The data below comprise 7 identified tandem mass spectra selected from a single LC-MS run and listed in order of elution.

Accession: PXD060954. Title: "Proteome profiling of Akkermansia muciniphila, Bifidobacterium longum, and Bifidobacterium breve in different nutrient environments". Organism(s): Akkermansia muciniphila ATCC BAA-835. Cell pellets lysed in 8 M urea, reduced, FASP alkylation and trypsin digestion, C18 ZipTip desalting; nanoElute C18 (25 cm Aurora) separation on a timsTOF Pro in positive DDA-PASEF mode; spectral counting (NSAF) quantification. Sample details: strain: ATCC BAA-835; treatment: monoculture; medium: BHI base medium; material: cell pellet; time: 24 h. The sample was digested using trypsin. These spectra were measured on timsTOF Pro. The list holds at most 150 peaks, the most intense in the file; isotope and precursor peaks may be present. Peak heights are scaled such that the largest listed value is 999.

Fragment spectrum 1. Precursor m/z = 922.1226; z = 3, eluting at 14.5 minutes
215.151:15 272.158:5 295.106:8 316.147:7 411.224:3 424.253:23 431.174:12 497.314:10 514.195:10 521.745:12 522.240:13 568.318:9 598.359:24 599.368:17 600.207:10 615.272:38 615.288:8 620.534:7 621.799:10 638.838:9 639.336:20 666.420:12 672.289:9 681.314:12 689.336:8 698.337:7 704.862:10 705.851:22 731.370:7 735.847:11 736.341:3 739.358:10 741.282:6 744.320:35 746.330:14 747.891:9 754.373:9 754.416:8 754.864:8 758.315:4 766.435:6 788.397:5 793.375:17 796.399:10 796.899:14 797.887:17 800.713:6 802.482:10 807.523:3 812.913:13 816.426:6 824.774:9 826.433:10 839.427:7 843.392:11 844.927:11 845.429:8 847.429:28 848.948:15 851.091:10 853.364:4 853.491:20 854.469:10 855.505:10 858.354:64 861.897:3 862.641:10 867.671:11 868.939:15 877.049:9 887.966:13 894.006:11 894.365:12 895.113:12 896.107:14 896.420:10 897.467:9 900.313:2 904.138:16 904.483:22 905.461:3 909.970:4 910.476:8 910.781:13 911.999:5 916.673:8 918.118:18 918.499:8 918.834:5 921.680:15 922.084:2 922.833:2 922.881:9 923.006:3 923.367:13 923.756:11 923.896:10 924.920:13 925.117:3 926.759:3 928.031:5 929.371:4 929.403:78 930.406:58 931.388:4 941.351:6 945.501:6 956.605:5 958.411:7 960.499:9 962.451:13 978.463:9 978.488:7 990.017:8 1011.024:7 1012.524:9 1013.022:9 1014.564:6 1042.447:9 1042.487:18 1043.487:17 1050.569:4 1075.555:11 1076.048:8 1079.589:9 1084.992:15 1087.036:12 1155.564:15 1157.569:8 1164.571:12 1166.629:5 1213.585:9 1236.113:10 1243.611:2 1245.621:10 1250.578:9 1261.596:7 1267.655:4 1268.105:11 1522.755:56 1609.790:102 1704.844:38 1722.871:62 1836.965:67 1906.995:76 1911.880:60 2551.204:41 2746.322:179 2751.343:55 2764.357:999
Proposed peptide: TIGAVRPSAPESQNNSLLANEGM[+15.9949]YTK
Estimated probability: 90%
Not ruled out: none close
Modifications: oxidation on M23
Precursor mass error: -1.4 ppm
Neutral mass: 2763.346 Da
Annotation: [(272.158, "b3"), (411.224, "y3"), (424.253, "b5-H2O"), (521.745, "y9++"), (598.359, "b6"), (599.368, "b6 M+1"), (615.272, "y5"), (621.799, "y11++"), (638.838, "b13-H2O++"), (639.336, "b13-NH3++"), (704.862, "b14++"), (735.847, "y13++"), (744.320, "y6"), (796.399, "b16-H2O++"), (796.899, "b16-NH3++"), (843.392, "y15++"), (853.491, "b9"), (858.354, "y7"), (909.970, "b18-NH3++"), (910.476, "b18-NH3++ M+1"), (918.499, "b18++"), (929.403, "y8"), (930.406, "y8 M+1"), (945.501, "b19-NH3++"), (978.488, "y9-CH4SO"), (1011.024, "b20++"), (1042.487, "y9"), (1043.487, "y9 M+1"), (1075.555, "b21++"), (1076.048, "b21++ M+1"), (1079.589, "b11"), (1155.564, "y10"), (1166.629, "b12"), (1250.578, "b24-NH3++"), (1522.755, "b15"), (1609.790, "b16"), (1704.844, "b17-H2O"), (1722.871, "b17"), (1906.995, "b19"), (1911.880, "y17"), (2764.357, "p")]

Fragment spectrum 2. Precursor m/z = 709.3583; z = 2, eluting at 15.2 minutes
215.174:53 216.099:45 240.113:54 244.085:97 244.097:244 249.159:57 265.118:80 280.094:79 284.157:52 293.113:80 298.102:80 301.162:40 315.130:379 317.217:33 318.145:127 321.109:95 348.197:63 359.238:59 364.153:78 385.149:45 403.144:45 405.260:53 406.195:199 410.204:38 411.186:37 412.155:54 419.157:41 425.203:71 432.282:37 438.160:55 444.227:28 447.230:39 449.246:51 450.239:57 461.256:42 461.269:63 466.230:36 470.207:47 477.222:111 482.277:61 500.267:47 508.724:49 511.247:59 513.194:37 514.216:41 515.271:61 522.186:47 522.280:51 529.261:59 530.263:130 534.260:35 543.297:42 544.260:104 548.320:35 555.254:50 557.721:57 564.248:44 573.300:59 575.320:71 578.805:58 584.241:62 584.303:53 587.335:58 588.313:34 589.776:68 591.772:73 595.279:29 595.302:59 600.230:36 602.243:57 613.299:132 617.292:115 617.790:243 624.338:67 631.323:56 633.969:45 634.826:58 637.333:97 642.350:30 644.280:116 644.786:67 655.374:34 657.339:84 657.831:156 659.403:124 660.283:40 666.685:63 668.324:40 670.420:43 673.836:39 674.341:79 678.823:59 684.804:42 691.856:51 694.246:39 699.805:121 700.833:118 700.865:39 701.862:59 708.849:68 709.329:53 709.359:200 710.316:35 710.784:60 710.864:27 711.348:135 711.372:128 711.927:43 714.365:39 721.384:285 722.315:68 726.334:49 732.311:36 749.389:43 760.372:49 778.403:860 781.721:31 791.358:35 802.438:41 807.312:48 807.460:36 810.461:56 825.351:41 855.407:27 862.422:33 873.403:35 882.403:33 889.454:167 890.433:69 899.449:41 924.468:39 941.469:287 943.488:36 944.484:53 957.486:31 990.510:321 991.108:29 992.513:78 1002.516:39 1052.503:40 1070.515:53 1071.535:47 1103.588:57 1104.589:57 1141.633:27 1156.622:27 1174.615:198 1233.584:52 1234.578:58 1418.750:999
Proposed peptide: ALYEYGPYGSAVK
Estimated probability: 90%
Not ruled out: none close
Modifications: none
Precursor mass error: +6.7 ppm
Neutral mass: 1416.702 Da
Annotation: [(317.217, "y3"), (348.197, "b3"), (461.269, "y5"), (617.292, "y11++"), (624.338, "y6"), (673.836, "y12++"), (700.833, "p-NH3++"), (721.384, "y7"), (778.403, "y8"), (941.469, "y9"), (1052.503, "y10-H2O"), (1070.515, "y10"), (1233.584, "y11"), (1234.578, "y11 M+1")]

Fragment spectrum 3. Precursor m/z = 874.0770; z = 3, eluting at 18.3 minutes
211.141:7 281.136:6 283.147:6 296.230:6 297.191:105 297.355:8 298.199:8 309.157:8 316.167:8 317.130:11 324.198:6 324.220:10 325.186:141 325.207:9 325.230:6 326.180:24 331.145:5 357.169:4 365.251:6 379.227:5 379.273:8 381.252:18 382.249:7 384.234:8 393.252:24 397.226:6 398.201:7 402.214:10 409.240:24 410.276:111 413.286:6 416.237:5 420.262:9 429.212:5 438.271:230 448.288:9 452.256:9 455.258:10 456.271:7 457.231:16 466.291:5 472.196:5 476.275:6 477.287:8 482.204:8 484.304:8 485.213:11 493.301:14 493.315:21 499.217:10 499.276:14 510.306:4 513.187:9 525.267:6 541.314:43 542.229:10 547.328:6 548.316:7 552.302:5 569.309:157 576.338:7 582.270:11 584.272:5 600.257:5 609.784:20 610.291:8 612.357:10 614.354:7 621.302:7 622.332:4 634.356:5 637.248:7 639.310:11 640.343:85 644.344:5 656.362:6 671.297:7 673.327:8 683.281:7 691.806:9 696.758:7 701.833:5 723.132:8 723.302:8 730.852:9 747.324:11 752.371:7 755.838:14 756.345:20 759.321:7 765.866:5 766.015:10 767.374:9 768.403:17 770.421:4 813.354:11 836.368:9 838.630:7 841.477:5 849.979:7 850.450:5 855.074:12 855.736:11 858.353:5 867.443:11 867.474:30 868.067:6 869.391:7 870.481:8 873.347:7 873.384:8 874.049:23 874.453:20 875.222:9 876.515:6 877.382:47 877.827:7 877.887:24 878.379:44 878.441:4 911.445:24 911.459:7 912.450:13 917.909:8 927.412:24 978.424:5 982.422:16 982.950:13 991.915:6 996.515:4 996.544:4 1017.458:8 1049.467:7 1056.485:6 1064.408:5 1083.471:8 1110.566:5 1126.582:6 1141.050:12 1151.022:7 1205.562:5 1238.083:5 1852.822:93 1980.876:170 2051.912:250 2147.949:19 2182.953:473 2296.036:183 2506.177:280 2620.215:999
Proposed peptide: GGPIIMAQVENEYGSYGSDKDYVK
Estimated probability: 90%
Not ruled out: none close
Modifications: none
Precursor mass error: -2.7 ppm
Neutral mass: 2619.209 Da
Annotation: [(211.141, "PI internal"), (297.191, "a4"), (316.167, "IMA internal"), (325.186, "b4"), (331.145, "MAQ internal"), (409.240, "y3"), (410.276, "a5"), (420.262, "b5-H2O"), (438.271, "b5"), (541.314, "a6"), (569.309, "b6"), (609.784, "y11++"), (610.291, "y11++ M+1"), (612.357, "a7"), (622.332, "b7-H2O"), (634.356, "y5-H2O"), (640.343, "b7"), (747.324, "y13-NH3++"), (755.838, "y13++"), (756.345, "y13++ M+1"), (768.403, "b8"), (850.450, "b9-NH3"), (855.074, "y23+++"), (867.474, "b9"), (868.067, "p-H2O+++"), (877.382, "y15++"), (877.887, "y15++ M+1"), (911.445, "y8"), (912.450, "y8 M+1"), (917.909, "y16-H2O++"), (982.422, "y17-NH3++"), (996.515, "b10"), (1017.458, "y18-H2O++"), (1083.471, "y19-NH3++"), (1110.566, "b11"), (1852.822, "y16"), (1980.876, "y17"), (2051.912, "y18"), (2182.953, "y19"), (2296.036, "y20"), (2506.177, "y22"), (2620.215, "p")]

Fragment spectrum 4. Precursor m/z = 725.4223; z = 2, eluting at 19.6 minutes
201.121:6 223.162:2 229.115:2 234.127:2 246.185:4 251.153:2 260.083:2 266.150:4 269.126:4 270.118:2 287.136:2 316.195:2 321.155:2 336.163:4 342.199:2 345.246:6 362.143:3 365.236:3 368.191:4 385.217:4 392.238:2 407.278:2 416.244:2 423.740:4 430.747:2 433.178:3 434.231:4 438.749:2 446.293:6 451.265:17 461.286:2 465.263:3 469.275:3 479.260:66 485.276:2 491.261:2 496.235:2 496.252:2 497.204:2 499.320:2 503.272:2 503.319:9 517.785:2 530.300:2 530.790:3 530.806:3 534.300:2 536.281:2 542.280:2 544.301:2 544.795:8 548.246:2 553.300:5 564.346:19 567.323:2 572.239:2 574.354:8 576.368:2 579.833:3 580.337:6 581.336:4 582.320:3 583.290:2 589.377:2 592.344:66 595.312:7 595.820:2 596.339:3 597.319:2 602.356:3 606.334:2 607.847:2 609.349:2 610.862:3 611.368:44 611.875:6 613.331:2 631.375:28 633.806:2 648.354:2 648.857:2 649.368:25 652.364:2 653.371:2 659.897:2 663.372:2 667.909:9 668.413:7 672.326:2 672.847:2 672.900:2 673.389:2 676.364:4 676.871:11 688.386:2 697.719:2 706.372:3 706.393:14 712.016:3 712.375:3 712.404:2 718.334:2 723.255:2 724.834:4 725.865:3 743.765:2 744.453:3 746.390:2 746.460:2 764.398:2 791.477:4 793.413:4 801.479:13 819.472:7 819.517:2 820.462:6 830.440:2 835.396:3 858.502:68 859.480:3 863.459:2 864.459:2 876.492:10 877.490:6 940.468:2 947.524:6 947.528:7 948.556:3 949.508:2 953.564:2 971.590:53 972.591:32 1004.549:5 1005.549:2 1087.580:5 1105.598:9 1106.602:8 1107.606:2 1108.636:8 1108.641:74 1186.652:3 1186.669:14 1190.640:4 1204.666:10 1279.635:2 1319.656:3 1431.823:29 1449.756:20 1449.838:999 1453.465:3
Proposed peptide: DILHLGGIGAGTVVK
Estimated probability: 99%
Not ruled out: none close
Modifications: none
Precursor mass error: -3.5 ppm
Neutral mass: 1448.830 Da
Annotation: [(201.121, "a2"), (229.115, "b2"), (287.136, "GAGT internal"), (316.195, "y7++"), (342.199, "b3"), (345.246, "y3"), (392.238, "y9-H2O++"), (438.749, "b9++"), (446.293, "y4"), (451.265, "a4"), (465.263, "b10-H2O++"), (479.260, "b4"), (503.319, "y5"), (544.301, "b12-H2O++"), (553.300, "b12++"), (564.346, "a5"), (574.354, "y6"), (592.344, "b5"), (611.368, "y13++"), (611.875, "y13++ M+1"), (631.375, "y7"), (649.368, "b6"), (652.364, "b14++"), (667.909, "y14++"), (668.413, "y14++ M+1"), (706.393, "b7"), (744.453, "y8"), (791.477, "a8"), (801.479, "y9"), (819.472, "b8"), (858.502, "y10"), (876.492, "b9"), (877.490, "b9 M+1"), (947.528, "b10"), (971.590, "y11"), (972.591, "y11 M+1"), (1004.549, "b11"), (1005.549, "b11 M+1"), (1087.580, "b12-H2O"), (1105.598, "b12"), (1106.602, "b12 M+1"), (1107.606, "b12 M+2"), (1108.641, "y12"), (1186.652, "b13-H2O"), (1204.666, "b13"), (1449.838, "p")]

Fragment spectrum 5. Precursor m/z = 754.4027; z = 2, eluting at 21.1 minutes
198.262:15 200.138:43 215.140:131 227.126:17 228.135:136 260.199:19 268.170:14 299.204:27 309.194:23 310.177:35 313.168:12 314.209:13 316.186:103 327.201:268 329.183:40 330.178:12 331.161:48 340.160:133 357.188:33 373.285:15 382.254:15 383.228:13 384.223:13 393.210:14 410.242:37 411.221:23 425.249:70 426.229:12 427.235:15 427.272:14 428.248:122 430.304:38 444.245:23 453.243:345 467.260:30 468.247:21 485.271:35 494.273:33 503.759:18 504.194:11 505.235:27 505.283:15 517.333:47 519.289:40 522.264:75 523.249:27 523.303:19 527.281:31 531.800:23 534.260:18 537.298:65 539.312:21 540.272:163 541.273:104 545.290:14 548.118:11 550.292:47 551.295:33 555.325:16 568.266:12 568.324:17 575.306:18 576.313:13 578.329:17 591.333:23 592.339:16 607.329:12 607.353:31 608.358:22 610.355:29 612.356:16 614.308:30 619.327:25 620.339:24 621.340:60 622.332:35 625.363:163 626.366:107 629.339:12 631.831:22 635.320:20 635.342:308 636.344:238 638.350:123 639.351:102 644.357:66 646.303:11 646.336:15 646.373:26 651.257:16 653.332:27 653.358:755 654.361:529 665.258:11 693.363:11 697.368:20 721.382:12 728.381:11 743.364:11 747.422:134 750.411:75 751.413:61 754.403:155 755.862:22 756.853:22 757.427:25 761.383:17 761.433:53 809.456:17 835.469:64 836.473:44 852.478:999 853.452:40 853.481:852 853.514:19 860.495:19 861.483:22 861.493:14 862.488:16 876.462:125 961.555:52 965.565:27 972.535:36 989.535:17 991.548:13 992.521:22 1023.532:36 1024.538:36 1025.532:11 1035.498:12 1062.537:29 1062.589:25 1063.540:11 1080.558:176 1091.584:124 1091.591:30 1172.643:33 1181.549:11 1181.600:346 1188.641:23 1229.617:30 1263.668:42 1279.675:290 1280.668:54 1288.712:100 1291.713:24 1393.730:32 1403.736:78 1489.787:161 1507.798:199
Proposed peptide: NLVTGFETESGLLK
Estimated probability: 99%
Not ruled out: none close
Modifications: none
Precursor mass error: -1.4 ppm
Neutral mass: 1506.791 Da
Annotation: [(200.138, "a2"), (228.135, "b2"), (260.199, "y2"), (299.204, "a3"), (309.194, "b3-H2O"), (310.177, "b3-NH3"), (314.209, "LVT internal"), (327.201, "b3"), (373.285, "y3"), (410.242, "b4-H2O"), (411.221, "b4-NH3"), (428.248, "b4"), (430.304, "y4"), (467.260, "b5-H2O"), (468.247, "b5-NH3"), (485.271, "b5"), (503.759, "y9-NH3++"), (517.333, "y5"), (629.339, "y6-NH3"), (631.831, "y12-H2O++"), (646.373, "y6"), (697.368, "y13++"), (743.364, "b7-H2O"), (747.422, "y7"), (754.403, "p++"), (761.383, "b7"), (876.462, "y8"), (1023.532, "y9"), (1024.538, "y9 M+1"), (1062.537, "y10-H2O"), (1063.540, "y10-H2O M+1"), (1080.558, "y10"), (1181.600, "y11"), (1393.730, "y13"), (1507.798, "p")]

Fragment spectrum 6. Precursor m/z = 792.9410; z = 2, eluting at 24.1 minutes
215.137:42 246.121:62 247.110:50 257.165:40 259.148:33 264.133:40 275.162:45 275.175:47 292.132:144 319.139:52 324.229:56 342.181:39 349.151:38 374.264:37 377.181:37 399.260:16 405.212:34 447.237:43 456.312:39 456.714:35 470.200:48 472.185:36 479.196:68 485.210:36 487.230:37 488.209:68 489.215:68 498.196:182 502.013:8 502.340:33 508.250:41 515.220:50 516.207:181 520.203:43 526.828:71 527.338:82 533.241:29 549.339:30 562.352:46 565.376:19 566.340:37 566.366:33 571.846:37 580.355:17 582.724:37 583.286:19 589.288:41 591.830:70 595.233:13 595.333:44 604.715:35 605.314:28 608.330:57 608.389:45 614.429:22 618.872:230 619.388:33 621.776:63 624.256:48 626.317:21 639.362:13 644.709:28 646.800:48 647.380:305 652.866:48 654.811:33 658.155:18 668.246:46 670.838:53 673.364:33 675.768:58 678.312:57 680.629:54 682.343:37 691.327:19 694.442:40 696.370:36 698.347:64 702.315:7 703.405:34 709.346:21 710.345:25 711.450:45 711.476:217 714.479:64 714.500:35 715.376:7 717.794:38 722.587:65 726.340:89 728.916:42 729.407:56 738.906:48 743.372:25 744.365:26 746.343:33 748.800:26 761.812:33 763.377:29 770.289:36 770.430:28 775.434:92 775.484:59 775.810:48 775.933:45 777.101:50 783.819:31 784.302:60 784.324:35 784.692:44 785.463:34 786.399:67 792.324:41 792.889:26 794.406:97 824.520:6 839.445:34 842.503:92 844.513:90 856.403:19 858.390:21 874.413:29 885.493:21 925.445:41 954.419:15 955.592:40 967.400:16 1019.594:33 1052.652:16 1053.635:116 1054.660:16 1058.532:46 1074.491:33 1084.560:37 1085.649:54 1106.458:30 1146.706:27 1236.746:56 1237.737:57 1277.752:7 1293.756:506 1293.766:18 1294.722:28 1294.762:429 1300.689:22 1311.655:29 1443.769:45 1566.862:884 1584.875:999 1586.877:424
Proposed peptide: QYGPSPLMPLLLQK
Estimated probability: 99%
Not ruled out: none close
Modifications: none
Precursor mass error: -4.5 ppm
Neutral mass: 1583.867 Da
Annotation: [(264.133, "a2"), (275.175, "y2"), (292.132, "b2"), (324.229, "PLL internal"), (349.151, "b3"), (515.220, "b5-H2O"), (516.207, "b5-NH3"), (526.828, "y9++"), (533.241, "b5"), (614.429, "y5"), (618.872, "y11++"), (647.380, "y12++"), (694.442, "y6-NH3"), (711.476, "y6"), (715.376, "a7"), (726.340, "b7-NH3"), (728.916, "y13++"), (743.372, "b7"), (842.503, "y7"), (856.403, "b8-H2O"), (874.413, "b8"), (955.592, "y8"), (1052.652, "y9"), (1084.560, "b10"), (1236.746, "y11"), (1293.756, "y12"), (1294.762, "y12 M+1"), (1584.875, "p")]

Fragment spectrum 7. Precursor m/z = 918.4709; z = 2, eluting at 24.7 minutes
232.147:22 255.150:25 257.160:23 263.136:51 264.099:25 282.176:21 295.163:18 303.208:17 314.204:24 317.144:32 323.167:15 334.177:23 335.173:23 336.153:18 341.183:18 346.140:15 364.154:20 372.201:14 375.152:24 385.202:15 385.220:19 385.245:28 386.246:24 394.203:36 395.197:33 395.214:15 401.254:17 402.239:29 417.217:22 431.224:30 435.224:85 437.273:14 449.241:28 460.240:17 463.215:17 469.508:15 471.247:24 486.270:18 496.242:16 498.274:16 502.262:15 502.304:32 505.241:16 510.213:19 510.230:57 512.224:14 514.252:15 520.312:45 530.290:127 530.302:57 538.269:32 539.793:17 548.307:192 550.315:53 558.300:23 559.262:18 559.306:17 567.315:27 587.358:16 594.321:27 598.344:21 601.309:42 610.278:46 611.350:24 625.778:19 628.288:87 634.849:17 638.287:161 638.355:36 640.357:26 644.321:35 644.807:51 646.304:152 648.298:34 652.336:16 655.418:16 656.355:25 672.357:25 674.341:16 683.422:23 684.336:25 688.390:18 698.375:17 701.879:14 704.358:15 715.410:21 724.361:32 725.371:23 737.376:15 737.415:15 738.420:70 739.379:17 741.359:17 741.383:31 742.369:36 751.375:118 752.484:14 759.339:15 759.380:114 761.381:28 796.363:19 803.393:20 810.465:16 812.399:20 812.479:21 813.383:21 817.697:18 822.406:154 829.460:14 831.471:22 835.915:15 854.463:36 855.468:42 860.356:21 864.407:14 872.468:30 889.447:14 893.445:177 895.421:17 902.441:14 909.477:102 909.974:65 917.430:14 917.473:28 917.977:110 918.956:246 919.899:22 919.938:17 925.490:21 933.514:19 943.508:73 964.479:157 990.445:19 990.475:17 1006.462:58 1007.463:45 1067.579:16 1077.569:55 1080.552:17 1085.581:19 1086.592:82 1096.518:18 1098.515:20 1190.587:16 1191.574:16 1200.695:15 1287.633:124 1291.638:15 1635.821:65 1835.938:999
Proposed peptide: LSASASEILAAALQDYGR
Estimated probability: 90%
Not ruled out: none close
Modifications: none
Precursor mass error: -8.3 ppm
Neutral mass: 1834.927 Da
Annotation: [(317.144, "SASA internal"), (341.183, "b4-H2O"), (375.152, "SASE internal"), (395.197, "y3"), (510.230, "y4"), (530.290, "y10-H2O++"), (628.288, "b7-H2O"), (638.287, "y5"), (646.304, "b7"), (739.379, "y14++"), (741.383, "b8-H2O"), (751.375, "y6"), (759.380, "b8"), (822.406, "y7"), (854.463, "b9-H2O"), (872.468, "b9"), (893.445, "y8"), (909.477, "p-H2O++"), (909.974, "p-H2O++ M+1"), (925.490, "b10-H2O"), (943.508, "b10"), (964.479, "y9"), (1067.579, "b12-H2O"), (1077.569, "y10"), (1085.581, "b12"), (1635.821, "y16"), (1835.938, "p")]
Likely interfering peptide: VYATLPAIFGEDWPQK/2 at m/z 917.97, with b2 263.136, b3 334.177, b4 435.224, b5 548.307, y4 558.300, y8 1006.462, y10 1190.587, y11 1287.633